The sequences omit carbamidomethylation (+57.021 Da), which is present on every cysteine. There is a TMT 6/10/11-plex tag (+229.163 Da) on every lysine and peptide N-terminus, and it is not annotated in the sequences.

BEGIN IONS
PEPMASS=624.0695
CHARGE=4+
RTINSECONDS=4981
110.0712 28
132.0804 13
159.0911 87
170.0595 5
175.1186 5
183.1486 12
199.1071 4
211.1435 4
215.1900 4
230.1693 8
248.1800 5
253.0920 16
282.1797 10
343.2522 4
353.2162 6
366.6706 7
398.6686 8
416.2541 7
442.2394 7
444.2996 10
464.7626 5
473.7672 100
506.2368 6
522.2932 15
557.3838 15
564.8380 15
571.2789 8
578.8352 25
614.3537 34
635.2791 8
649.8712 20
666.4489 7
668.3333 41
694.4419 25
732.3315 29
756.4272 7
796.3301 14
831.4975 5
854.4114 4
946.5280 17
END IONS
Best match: ITIHHDPIAAVNWPEM(ox)TM(ox)R
Match confidence: very strong
Calculated mass: 2492.2507 Da
Mass error: -0.7 ppm
Share of listed intensity explained: 84%
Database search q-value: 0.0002
Precursor neutral mass: 2492.249 Da
Peak annotations:
473.7672: b_6(2+)
159.0911: immonium W
614.3537: b_9(2+)
732.3315: y_6-64
110.0712: immonium H
578.8352: b_8(2+)
694.4419: b_4
649.8712: b_10(2+)
946.5280: b_6
253.0920: internal HD
557.3838: b_3
522.2932: b_7(2+)
796.3301: y_6
183.1486: internal PI-28
444.2996: b_2
282.1797: internal PIA
398.6686: y_6(2+)
635.2791: y_5-64
230.1693: tag ion
666.4489: a_4
756.4272: b_12(2+)
366.6706: y_6-64(2+)
416.2541: b_5(2+)
506.2368: y_4-64
353.2162: internal PIAA
175.1186: y_1
831.4975: b_5
464.7626: b_6-18(2+)
343.2522: b_1
211.1435: internal PI

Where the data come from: The protein sample was treated with trypsin for digestion.